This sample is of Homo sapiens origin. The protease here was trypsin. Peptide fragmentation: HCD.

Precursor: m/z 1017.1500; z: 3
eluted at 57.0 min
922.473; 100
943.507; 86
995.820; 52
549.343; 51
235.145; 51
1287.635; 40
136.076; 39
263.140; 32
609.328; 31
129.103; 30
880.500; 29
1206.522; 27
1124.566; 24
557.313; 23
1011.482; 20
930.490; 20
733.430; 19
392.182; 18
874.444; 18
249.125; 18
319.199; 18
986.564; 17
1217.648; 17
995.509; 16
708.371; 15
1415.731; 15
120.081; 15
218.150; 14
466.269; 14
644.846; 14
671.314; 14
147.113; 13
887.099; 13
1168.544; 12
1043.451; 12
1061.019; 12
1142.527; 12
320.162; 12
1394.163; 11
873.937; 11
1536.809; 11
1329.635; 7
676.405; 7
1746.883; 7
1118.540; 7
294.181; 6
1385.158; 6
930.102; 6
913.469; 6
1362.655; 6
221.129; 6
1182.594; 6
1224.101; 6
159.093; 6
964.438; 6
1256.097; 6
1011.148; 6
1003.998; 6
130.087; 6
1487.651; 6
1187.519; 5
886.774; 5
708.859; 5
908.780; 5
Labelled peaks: {"922.473": "y16(2+)", "995.820": "prec-CH4SO(3+)", "235.145": "a2", "1287.635": "y11", "136.076": "Y immonium", "263.140": "b2", "129.103": "y1-H2O", "880.500": "y8", "1206.522": "b9", "1124.566": "y10", "557.313": "int. PPSFK", "1011.482": "prec-NH3(3+)", "733.430": "y7", "392.182": "b3", "874.444": "y15(2+) iso1", "249.125": "int. FT", "319.199": "y3", "995.509": "y9", "708.371": "y12(2+)", "1415.731": "y12", "120.081": "F immonium", "218.150": "y2", "466.269": "y4", "147.113": "y1", "1043.451": "b8", "1061.019": "y18(2+)", "320.162": "int. FTA", "1394.163": "y23(2+)", "873.937": "y15(2+)", "1329.635": "y22(2+)", "676.405": "y6", "1746.883": "y15", "1118.540": "y19(2+)", "1385.158": "y23-H2O(2+)", "913.469": "y16-H2O(2+)", "221.129": "int. FT-CO", "1182.594": "y20(2+)", "1224.101": "y21-CH4SO(2+)", "1256.097": "y21(2+)", "1011.148": "prec-H2O(3+)", "1003.998": "y17(2+)", "130.087": "y1-NH3", "1487.651": "b12", "1187.519": "b19(2+)"}
Putative peptide: YVEFM(ox)KDNYPPSFKYEDFGPLFTAK
How sure: very strong
Calculated mass: 3048.4255 Da | Mass error: +0.9 ppm | Matched intensity: 70% | Bonds covered: 21 of 24 | Neutral mass: 3048.428 Da | Order taken from the database: Y1-V2, P11-S12, P20-L21